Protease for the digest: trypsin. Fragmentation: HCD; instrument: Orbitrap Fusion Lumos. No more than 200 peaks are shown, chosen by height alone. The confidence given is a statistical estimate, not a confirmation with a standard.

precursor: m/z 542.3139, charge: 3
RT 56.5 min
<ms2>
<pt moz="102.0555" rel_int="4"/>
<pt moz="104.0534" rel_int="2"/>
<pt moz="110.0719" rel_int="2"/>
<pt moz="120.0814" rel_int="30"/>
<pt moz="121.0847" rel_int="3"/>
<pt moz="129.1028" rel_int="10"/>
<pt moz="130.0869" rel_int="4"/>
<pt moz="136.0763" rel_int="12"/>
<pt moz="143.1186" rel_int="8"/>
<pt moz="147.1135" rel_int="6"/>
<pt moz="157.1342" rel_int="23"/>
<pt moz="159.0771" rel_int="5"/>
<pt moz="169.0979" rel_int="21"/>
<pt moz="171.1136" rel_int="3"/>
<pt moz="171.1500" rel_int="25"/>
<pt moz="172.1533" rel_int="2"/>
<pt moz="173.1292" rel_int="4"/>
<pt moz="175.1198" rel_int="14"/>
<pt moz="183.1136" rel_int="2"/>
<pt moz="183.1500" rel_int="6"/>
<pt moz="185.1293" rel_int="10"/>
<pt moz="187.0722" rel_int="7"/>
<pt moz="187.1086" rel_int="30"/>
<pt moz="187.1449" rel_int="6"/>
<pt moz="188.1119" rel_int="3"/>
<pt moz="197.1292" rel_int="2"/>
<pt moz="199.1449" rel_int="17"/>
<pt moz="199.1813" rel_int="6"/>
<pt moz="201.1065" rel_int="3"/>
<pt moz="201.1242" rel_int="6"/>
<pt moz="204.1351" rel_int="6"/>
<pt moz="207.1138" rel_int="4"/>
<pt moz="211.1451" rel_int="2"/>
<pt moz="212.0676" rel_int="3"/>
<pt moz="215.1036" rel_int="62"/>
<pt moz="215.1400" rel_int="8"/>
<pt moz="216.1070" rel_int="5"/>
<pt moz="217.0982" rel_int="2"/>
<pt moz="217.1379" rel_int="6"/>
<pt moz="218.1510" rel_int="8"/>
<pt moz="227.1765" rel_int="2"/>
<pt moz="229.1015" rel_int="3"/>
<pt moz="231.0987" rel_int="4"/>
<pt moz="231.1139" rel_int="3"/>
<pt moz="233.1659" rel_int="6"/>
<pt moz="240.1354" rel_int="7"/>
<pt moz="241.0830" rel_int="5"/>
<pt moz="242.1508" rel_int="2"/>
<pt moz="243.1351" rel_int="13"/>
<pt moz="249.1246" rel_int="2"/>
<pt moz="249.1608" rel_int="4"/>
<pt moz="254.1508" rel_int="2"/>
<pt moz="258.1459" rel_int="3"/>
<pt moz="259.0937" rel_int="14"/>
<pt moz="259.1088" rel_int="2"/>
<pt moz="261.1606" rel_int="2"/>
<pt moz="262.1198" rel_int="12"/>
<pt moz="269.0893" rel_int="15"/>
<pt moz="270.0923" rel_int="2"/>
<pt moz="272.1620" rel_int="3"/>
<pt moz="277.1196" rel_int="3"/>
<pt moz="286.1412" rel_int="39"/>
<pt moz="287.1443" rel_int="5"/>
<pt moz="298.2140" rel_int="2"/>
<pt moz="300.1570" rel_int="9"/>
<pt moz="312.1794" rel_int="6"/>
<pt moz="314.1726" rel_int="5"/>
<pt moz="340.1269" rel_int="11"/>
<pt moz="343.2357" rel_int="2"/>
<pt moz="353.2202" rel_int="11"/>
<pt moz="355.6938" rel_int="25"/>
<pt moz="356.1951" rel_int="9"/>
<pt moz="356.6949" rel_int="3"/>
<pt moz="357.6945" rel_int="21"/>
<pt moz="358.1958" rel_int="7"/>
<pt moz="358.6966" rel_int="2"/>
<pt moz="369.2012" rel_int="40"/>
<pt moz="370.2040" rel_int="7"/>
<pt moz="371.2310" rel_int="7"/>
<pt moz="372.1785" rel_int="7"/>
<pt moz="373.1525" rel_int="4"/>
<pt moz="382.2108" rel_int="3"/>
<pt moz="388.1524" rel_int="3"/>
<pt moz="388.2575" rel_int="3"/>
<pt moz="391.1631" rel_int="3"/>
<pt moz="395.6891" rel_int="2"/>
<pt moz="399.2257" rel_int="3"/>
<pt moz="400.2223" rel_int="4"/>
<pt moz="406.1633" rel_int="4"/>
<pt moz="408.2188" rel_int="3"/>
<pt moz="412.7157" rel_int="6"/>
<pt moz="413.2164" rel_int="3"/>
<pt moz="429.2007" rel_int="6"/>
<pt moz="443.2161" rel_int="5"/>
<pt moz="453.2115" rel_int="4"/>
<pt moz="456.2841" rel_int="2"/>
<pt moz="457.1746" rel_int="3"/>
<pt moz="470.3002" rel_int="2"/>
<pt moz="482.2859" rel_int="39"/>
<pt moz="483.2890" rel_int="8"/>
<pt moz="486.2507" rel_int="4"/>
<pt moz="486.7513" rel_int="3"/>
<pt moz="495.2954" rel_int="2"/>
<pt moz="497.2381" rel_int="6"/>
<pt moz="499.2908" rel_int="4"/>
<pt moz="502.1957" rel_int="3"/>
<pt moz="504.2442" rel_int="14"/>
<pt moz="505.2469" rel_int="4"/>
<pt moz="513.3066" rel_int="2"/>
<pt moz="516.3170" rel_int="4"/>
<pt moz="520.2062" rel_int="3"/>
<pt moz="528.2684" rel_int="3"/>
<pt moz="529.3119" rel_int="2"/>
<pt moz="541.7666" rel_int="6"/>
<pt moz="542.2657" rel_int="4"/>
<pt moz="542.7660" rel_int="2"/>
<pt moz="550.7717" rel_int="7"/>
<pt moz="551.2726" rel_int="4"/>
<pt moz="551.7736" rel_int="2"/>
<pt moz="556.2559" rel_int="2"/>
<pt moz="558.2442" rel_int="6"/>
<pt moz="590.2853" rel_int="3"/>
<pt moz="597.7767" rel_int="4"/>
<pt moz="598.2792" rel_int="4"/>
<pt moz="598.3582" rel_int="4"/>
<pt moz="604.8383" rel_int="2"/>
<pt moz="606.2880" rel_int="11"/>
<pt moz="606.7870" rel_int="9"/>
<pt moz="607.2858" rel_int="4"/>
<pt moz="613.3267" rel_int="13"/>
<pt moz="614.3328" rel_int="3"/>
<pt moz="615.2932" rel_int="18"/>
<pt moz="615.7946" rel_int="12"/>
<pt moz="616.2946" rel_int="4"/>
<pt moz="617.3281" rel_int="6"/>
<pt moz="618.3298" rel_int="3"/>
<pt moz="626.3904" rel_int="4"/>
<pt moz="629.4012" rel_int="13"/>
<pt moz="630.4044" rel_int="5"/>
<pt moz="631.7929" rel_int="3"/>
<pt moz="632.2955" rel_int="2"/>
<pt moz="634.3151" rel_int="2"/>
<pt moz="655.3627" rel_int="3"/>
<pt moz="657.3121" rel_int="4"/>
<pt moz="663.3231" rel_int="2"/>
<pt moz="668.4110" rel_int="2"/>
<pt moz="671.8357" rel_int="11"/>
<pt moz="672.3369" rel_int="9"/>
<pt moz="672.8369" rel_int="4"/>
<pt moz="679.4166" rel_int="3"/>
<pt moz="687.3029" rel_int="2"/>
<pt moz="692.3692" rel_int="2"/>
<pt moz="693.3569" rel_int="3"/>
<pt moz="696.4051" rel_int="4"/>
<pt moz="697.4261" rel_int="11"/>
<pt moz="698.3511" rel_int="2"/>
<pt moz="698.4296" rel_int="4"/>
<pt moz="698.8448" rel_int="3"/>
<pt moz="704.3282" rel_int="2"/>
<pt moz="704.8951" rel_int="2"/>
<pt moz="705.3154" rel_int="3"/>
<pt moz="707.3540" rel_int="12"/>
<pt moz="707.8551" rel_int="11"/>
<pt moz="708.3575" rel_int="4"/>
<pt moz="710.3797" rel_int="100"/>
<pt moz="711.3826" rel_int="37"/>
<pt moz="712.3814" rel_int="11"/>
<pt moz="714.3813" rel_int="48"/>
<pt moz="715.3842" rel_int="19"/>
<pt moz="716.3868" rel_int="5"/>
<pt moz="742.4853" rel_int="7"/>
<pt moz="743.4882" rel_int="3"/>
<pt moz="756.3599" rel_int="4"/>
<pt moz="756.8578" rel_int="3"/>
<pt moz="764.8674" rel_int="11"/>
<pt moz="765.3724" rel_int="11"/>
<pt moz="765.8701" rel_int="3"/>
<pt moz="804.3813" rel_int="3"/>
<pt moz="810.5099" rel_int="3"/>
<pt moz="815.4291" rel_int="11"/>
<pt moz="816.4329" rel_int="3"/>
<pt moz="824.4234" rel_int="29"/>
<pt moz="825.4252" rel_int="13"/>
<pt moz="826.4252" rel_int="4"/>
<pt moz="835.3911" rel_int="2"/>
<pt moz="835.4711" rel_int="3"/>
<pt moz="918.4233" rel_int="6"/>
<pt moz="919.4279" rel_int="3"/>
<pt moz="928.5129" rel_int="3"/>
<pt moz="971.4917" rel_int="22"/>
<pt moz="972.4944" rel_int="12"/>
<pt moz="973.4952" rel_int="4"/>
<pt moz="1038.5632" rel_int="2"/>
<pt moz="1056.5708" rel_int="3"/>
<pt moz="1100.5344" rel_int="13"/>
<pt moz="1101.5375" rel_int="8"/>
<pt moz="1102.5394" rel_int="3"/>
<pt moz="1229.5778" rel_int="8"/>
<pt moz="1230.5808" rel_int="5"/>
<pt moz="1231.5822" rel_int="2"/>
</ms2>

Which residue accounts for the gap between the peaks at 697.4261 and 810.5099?
A residue mass of 113.0841, that of leucine or isoleucine (L/I), matches the observed gap of 113.0838.

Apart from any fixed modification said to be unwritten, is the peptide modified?
None to report.

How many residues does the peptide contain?
Number of residues: 17.

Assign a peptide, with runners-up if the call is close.
VVVTGLGALTPIGNDAK [firm]

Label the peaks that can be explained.
714.38 (y7) | 171.15 (a2) | 357.69 (y7++) | 715.38 (y7 iso1) | 199.14 (b2) | 504.24 (y5) | 697.43 (b8) | 815.43 (y8) | 129.10 (y1-H2O) | 218.15 (y2) | 358.20 (y7++ iso1) | 147.11 (y1) | 617.33 (y6) | 201.12 (y2-NH3) | 716.39 (y7 iso2) | 698.43 (b8 iso1) | 626.39 (b7) | 505.25 (y5 iso1) | 130.09 (y1-NH3) | 408.22 (y8++) | 928.51 (y9) | 816.43 (y8 iso1) | 655.36 (y14-H2O++) | 618.33 (y6 iso1) | 679.42 (b8-H2O) | 810.51 (b9) | 1056.57 (y11) | 172.15 (a2 iso1) | 298.21 (b3) | 358.70 (y7++ iso2) | 704.90 (y15-H2O++) | 604.84 (y13-H2O++) | 1038.56 (y11-H2O) | 456.28 (b5)
Another precursor seems to contribute: VDALEEFNPMLGHR, charge 3, m/z 543.27; its peaks: 175.12 (y1) | 215.10 (b2) | 286.14 (b3) | 312.18 (y2) | 369.20 (y3) | 399.23 (b4) | 482.29 (y4) | 528.27 (b5) | 613.33 (y5) | 657.31 (b6) | 710.38 (y6) | 804.38 (b7) | 824.42 (y7) | 918.42 (b8) | 971.49 (y8) | 1100.53 (y9) | 1229.58 (y10)